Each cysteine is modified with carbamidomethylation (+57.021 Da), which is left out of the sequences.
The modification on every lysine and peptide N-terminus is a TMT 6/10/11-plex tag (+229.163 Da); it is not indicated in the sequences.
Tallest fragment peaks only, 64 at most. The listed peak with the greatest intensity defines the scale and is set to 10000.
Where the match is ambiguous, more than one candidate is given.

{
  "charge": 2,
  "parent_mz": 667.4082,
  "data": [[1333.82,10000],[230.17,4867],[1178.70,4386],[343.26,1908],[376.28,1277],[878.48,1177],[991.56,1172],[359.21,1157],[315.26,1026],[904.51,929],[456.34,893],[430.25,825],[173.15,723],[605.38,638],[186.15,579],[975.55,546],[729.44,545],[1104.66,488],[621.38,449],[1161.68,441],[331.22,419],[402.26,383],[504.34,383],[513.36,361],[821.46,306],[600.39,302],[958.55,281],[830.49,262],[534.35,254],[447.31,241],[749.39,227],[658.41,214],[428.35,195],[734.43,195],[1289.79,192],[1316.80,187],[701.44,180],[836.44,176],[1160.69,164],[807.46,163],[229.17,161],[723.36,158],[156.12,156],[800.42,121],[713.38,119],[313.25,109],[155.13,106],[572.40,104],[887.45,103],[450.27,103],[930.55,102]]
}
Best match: LLGSETQK
Conf.: 70%
Other contenders: LIGSETQK - 25%
Mass alone cannot separate the I and L versions.
Measured neutral mass: 1332.802 Da
Peak assignments, assuming the first:
376.28	y1 +K
504.34	y2 +Q
605.38	y3 +T
734.43	y4 +E
821.46	y5 +S
878.48	y6 +G
991.56	y7 +L
343.26	b1 +L
456.34	b2 +L
513.36	b3 +G
600.39	b4 +S
729.44	b5 +E
830.49	b6 +T
958.55	b7 +Q
315.26	a1
428.35	a2
572.40	a4
701.44	a5
930.55	a7
658.41	parent-H2O^2+
1333.82	parent
230.17	cleaved tag

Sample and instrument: Sample source (organism): Cupriavidus necator H16. Experimental condition: strain: H16; material: cells. The proteins had been digested by trypsin. Instrument = Q Exactive. Peaks come from MaxQuant's processed lists, in which most multiply charged fragments are given as 1+.